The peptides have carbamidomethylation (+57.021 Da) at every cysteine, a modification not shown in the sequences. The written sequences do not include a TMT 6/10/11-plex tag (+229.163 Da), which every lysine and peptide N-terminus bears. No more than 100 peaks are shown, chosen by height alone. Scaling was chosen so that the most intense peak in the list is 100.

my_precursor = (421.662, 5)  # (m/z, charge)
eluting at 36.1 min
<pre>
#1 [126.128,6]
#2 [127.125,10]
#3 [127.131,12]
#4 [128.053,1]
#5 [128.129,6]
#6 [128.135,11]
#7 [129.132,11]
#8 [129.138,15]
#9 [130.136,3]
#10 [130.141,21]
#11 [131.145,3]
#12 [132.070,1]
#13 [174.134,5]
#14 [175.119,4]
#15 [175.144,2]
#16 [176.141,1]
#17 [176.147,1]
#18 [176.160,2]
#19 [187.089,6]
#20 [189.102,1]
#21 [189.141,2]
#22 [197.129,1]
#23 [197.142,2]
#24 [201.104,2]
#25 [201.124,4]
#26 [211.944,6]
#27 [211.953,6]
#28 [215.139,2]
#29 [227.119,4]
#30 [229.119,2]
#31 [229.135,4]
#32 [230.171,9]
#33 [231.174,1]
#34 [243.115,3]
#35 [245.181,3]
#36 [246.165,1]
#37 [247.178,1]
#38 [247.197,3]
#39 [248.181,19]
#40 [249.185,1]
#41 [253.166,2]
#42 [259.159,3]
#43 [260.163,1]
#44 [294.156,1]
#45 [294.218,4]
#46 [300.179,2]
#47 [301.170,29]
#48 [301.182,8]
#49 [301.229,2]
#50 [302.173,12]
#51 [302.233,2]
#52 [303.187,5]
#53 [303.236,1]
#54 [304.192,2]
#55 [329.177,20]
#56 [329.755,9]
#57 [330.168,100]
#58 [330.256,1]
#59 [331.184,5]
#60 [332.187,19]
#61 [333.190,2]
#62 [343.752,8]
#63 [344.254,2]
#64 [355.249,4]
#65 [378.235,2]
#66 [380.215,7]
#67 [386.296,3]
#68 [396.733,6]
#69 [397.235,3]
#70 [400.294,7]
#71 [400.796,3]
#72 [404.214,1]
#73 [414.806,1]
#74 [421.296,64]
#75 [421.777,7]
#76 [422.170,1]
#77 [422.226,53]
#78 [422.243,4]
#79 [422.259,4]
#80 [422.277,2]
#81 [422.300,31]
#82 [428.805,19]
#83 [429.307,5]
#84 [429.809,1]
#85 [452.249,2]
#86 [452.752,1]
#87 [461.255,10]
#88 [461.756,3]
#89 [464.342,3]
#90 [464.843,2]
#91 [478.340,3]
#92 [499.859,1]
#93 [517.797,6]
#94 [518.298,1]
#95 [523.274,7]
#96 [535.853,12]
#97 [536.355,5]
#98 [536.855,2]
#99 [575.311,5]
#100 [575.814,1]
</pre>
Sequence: KVIGVDIEIRPHNR (0.99)
PTMs: only the fixed ones; Chemical formula: C88[13C]8H164N26[15N]2O24; Calculated mass: 2103.2682 Da; Bonds covered: 10 of 13; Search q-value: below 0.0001; Protein match: Rhamnosyl O-methyltransferase (Synpcc7942_0054, Q31S83); Protein positions: 110-123; Species: Synechococcus elongatus; Residues the ladder does not order: I9-R10, P11-N13
Fragment matches: y1 (175.119), y4 (523.274), y6^2 (396.733), y7^2 (461.255), y8^2 (517.797), y9^2 (575.311), b1^2 (294.218), b2^2 (343.752), b3^2 (400.294), b4^2 (428.805), b5^2 (478.340), b6^2 (535.853), y7-H2O^2 (452.249), whole tag (230.171), reporter ion (126.128), reporter ion (127.125), reporter ion (127.131), reporter ion (128.129), reporter ion (128.135), reporter ion (129.132), reporter ion (129.138), reporter ion (130.136), reporter ion (130.141), reporter ion (131.145), whole tag+i (231.174), b2^2+i (344.254), y6^2+i (397.235), b3^2+i (400.796), b4^2+i (429.307), b4^2+2i (429.809), y7-H2O^2+i (452.752), y7^2+i (461.756), y8^2+i (518.298), b6^2+i (536.355), b6^2+2i (536.855), y9^2+i (575.814)

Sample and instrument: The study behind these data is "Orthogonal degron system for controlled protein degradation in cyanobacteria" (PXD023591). Organism: Synechococcus elongatus PCC 7942 = FACHB-805. Conditions of this sample: strain: PCC 7942; method: TMT labelling, nanoLC-MS/MS Q Exactive HF-X, HCD DDA; mixed conditions: uninduced, 2 h induced, 4 h induced degron system (3 replicates each). Proteins were digested with trypsin.